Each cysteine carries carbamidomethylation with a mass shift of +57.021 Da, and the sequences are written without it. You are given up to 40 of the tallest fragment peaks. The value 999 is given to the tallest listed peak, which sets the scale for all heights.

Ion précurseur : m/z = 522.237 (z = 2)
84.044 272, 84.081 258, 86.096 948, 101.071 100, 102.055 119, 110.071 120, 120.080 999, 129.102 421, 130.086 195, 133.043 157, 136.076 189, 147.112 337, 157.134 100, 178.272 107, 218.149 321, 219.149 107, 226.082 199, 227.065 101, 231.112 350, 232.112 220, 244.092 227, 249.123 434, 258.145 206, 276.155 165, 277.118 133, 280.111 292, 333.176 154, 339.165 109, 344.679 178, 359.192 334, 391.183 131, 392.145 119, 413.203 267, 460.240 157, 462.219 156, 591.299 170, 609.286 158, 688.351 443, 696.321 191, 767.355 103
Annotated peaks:
147.11  y1+ +K
218.15  y2+ +A
333.18  y3+ +D
462.22  y4+ +E
609.29  y5+ +F
696.32  y6+ +S
767.36  y7+ +A
277.12  b2+ +EF
129.10  y1-H2O+
130.09  y1-NH3+
102.06  a1+
249.12  a2+
392.15  internal FED
84.04  E-H2O immonium
84.08  K-NH3 immonium
120.08  F immonium
Likeliest peptide: EFASFEDAK
Probability: 0.99
Theoretical neutral mass: 1042.4607 Da
Intensity explained: 45%
Backbone bonds with an ion: 7 of 8
From protein: Nucleolin (NCL, P19338)
Residues: 529-537
Species: Homo sapiens
Observed mass: 1042.459 Da
Residues the ladder does not order: E1-F2

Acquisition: This one is from Homo sapiens. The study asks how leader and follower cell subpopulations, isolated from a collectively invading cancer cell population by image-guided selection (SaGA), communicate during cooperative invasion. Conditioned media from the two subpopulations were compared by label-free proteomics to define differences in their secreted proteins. Experimental condition: material: conditioned medium; strain: leader subpopulation. Protein cleavage by trypsin. Instrument: Thermo Orbitrap Fusion Lumos Tribrid; fragmentation: HCD.